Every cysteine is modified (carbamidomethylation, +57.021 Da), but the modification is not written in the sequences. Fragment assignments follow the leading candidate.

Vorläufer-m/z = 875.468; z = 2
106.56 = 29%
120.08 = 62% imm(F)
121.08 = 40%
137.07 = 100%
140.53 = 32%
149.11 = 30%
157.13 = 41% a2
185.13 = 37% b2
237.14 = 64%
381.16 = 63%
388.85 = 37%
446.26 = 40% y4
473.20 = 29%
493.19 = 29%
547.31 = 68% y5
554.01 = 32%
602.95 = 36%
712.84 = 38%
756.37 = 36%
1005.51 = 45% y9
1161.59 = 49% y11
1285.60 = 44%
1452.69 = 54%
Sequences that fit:
* ALLGSFGVELTDTPTTK [90%]
Mods: none
Intensity explained: 33%
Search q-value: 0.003
Protein match: Polyunsaturated fatty acid specific elongation enzyme 1 (PSE1, Q8S4Q5)
Location: 21-37
Taxon: Physcomitrium patens
Neutral mass: 1748.921 Da

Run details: Taxon: Physcomitrium patens. Conditions of this sample: material: protonema; treatment: high light; time: 1 h; mixed genotypes: wild type background (plastid roGFP2 sensor line) and gr1 knockout. Proteins were subjected to digestion with trypsin. Tandem mass spectra were obtained on Q Exactive by means of HCD fragmentation.